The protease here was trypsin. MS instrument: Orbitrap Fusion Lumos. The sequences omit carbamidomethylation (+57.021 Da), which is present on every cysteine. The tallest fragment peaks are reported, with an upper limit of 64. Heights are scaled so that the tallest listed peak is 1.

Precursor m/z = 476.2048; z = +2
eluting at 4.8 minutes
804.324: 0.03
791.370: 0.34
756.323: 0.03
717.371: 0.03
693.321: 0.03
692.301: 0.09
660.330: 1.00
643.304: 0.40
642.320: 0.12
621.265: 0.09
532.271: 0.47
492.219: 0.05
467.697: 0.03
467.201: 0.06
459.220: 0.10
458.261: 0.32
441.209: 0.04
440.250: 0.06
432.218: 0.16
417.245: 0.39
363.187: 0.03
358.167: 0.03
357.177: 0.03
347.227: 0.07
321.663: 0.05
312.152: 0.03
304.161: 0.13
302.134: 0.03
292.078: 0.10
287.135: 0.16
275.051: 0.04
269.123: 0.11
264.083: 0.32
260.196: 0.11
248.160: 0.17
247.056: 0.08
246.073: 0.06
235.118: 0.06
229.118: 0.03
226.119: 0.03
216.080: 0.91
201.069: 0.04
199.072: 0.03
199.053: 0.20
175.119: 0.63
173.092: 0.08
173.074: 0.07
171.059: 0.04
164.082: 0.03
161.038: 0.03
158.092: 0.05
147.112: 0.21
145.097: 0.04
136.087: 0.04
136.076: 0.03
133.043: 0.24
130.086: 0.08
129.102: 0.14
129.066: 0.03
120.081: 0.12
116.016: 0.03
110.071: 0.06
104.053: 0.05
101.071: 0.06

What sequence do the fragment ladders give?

Charge 2+ and m/z 476.2048 put the neutral mass of the precursor at 950.395 Da.

y ladder as read from the C-terminus, with water plus a proton (19.018) as the base:
y1 175.119: +156.101 = R
y2 304.161: +129.042 = E
y3 417.245: +113.084 = L/I
y4 532.271: +115.026 = D
y5 660.330: +128.059 = Q
y6 791.370: +131.040 = M
From the last y ion to the whole peptide (MH+): 160.03 = C(+57.02)

The sequence assigned to this spectrum is CMQDLER, and its computed mass is 950.395 Da. Caveat: nothing in these steps tells L from I.

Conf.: secure
Peak labels: 101.071 is Q immonium, 104.053 is M immonium, 133.043 is a1, 158.092 is y1-NH3, 175.119 is y1, 229.118 is internal DL, 264.083 is a2, 287.135 is y2-NH3, 292.078 is b2, 304.161 is y2, 321.663 is y5-H2O 2+, 357.177 is internal QDL, 417.245 is y3, 467.201 is precursor-H2O 2+, 532.271 is y4, 642.320 is y5-H2O, 643.304 is y5-NH3, 660.330 is y5, 791.370 is y6